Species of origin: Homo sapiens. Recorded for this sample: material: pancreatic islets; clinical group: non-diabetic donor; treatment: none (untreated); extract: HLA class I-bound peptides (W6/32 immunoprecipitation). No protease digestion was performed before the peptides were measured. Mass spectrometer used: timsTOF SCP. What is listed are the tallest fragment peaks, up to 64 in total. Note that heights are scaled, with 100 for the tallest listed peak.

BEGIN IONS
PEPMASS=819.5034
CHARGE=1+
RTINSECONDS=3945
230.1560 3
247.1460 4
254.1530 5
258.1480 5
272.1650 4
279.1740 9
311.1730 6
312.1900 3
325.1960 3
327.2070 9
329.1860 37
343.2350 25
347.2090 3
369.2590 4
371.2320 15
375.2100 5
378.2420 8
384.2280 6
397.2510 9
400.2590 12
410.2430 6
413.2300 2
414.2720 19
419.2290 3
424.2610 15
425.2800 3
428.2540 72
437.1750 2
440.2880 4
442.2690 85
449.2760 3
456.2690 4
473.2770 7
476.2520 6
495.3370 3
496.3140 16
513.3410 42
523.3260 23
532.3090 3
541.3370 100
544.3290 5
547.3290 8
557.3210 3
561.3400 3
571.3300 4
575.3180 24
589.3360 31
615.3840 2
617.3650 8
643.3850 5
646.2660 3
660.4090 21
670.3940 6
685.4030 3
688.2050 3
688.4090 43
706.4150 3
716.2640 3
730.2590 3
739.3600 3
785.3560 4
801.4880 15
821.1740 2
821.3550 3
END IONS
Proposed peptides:
1. ITGVAVFL - 95%
Precursor mass error: +7.2 ppm
Cleavages seen: 6 of 7
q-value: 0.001
Fragment matches: 247.1460 = VF internal, 258.1480 = TGV internal, 272.1650 = b3, 279.1740 = y2, 327.2070 = GVAV internal, 329.1860 = TGVA internal, 343.2350 = a4, 371.2320 = b4, 378.2420 = y3, 414.2720 = a5, 424.2610 = b5-H2O, 442.2690 = b5, 449.2760 = y4, 513.3410 = a6, 523.3260 = b6-H2O, 541.3370 = b6, 660.4090 = a7, 670.3940 = b7-H2O, 688.4090 = b7, 706.4150 = y7, 801.4880 = p-H2O